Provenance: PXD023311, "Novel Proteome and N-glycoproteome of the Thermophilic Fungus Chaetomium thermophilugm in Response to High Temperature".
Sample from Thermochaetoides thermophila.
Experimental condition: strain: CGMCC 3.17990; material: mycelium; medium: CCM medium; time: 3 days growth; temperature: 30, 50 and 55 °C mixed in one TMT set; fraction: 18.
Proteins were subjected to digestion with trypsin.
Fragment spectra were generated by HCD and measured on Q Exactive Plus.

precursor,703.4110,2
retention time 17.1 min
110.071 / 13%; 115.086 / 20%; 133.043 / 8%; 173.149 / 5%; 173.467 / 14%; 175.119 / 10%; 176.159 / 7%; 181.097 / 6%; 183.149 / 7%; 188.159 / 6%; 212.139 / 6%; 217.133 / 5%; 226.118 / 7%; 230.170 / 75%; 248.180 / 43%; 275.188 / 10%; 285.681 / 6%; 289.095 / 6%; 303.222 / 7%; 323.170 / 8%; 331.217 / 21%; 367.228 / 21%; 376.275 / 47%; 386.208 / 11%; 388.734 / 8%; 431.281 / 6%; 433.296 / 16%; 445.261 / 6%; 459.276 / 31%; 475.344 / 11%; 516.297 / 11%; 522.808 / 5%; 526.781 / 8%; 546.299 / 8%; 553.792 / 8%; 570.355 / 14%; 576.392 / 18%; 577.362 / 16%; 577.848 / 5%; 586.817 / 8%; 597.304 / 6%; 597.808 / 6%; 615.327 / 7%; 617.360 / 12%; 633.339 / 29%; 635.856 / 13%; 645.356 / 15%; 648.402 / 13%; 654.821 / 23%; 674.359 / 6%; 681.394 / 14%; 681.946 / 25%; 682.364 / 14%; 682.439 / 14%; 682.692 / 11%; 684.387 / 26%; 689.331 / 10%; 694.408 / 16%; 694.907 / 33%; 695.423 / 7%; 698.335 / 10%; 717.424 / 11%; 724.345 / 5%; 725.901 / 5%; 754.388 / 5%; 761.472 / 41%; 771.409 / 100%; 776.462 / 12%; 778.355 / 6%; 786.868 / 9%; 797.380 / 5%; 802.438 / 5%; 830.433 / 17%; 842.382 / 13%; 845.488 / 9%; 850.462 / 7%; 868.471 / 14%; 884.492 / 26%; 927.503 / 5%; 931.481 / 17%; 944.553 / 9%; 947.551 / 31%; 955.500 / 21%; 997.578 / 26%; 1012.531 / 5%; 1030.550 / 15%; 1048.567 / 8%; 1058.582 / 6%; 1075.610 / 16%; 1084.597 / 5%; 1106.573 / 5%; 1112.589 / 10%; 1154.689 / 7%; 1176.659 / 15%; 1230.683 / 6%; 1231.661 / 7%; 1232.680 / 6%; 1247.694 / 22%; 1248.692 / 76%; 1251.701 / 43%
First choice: (+229.16)-TQWGQTVK(+229.16), probability 98%
Mods: a TMT 6/10/11-plex tag on the N-terminus and a TMT 6/10/11-plex tag on K8; Molecular formula: C58[13C]8H106N14[15N]2O17; Monoisotopic mass: 1404.8131 Da; Precursor error: -4.0 ppm; Cleavages seen: 6 of 7; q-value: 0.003; Source protein: Glucoamylase (CTHT_0002240, G0RZA2); Location: 575-582; Species: Chaetomium thermophilum; Measured neutral mass: 1404.807 Da
Assignments:
| m/z | ion |
|---|---|
| 230.17 | intact tag |
| 303.22 | a1 |
| 331.22 | b1 |
| 376.28 | y1 |
| 431.28 | a2 |
| 459.28 | b2 |
| 475.34 | y2 |
| 576.39 | y3 |
| 617.36 | a3 |
| 645.36 | b3 |
| 694.41 | precursor-H2O 2+ |
| 761.47 | y5 |
| 802.44 | a5 |
| 830.43 | b5 |
| 931.48 | b6 |
| 947.55 | y6 |
| 1012.53 | b7-H2O |
| 1030.55 | b7 |
| 1058.58 | y7-NH3 |
| 1075.61 | y7 |